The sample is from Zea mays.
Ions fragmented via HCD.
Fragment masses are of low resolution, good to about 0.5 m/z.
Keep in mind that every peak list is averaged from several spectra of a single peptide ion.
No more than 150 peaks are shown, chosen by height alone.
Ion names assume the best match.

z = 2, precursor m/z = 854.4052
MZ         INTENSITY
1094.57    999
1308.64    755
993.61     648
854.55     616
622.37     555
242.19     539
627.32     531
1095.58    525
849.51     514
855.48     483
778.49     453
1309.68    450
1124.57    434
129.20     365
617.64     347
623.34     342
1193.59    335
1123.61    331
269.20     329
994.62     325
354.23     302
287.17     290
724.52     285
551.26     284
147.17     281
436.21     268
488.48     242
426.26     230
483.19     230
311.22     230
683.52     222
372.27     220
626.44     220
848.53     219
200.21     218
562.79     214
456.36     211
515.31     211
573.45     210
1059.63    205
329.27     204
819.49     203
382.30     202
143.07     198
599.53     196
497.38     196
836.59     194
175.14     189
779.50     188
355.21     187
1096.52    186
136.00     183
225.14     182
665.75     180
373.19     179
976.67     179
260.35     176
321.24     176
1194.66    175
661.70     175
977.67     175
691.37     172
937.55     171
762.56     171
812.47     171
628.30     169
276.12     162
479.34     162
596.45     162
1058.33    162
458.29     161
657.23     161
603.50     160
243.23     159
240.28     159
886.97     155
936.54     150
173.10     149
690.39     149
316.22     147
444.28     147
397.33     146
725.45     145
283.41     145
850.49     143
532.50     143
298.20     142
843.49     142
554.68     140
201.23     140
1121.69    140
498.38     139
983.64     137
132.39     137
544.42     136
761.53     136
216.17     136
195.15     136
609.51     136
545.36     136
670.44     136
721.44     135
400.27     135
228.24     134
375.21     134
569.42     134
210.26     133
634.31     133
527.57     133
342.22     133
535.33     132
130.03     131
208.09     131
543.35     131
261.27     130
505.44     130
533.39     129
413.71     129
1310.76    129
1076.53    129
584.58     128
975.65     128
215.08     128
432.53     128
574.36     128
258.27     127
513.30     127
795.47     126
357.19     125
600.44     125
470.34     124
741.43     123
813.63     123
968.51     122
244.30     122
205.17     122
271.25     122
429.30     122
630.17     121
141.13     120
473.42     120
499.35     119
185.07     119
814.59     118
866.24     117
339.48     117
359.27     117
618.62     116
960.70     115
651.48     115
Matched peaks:
147.17 y1
321.24 y3
436.21 y4
551.26 y5
622.37 y6
721.44 y7
778.49 y8
849.51 y9
936.54 y10
993.61 y11
1094.57 y12
1193.59 y13
1308.64 y14
143.07 b2
200.21 b3
287.17 b4
400.27 b5
515.31 b6
129.20 y1-H2O
216.17 y2-H2O
1076.53 y12-H2O
269.20 b4-H2O
382.30 b5-H2O
596.45 b7-H2O
372.27 a5
497.38 b6-H2O or y11²⁺
779.50 y8 iso1
850.49 y9 iso1
994.62 y11 iso1
1095.58 y12 iso1
1194.66 y13 iso1
1309.68 y14 iso1
Best match: AAGSIDVTGSAGVADDSSK (confident, 99%)
Elemental formula: C68H114N20O31 | Explained intensity: 33% | Order not fixed by the main ion series: none